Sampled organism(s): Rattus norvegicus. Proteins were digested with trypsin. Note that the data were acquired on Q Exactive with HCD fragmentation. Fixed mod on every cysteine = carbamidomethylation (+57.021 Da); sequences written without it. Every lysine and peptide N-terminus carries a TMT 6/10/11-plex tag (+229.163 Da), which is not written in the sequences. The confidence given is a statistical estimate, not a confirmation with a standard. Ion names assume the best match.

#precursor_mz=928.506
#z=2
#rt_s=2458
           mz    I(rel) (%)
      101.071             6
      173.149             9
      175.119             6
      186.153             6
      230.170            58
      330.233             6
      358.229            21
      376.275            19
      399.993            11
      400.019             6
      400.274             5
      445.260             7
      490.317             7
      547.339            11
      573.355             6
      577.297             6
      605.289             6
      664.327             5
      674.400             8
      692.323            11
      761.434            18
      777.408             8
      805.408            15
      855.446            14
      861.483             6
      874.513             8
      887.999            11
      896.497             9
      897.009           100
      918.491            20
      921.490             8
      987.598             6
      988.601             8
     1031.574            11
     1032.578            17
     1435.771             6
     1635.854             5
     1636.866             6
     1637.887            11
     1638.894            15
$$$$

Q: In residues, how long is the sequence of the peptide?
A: It has 12 residues.

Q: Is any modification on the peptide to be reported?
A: Yes, as follows: oxidation on M10.

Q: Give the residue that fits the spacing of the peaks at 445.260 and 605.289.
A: Taking the difference yields 160.029, in agreement with cysteine (C) with carbamidomethylation, residue mass 160.031.

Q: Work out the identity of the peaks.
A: {"101.071": "imm(Q)", "230.170": "intact tag", "330.233": "a1", "358.229": "b1", "376.275": "y1", "445.260": "b2", "490.317": "y2", "573.355": "y3-CH4SO", "577.297": "a3", "605.289": "b3", "664.327": "a4", "674.400": "y4-CH4SO", "692.323": "b4", "761.434": "y5-CH4SO", "777.408": "a5", "805.408": "b5", "874.513": "y6-CH4SO", "918.491": "b6", "921.490": "y6-NH3", "987.598": "y7-CH4SO", "1031.574": "b7"}

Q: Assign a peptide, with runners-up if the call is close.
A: QSCSILISTM[Oxidation]NK
Probability: 99%
Not ruled out: none found

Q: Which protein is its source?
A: Dynactin subunit 1 (Dctn1, P28023), residues 890 to 901 (other genes whose proteins hold it: 1).

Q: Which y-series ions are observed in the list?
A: y1 and y2.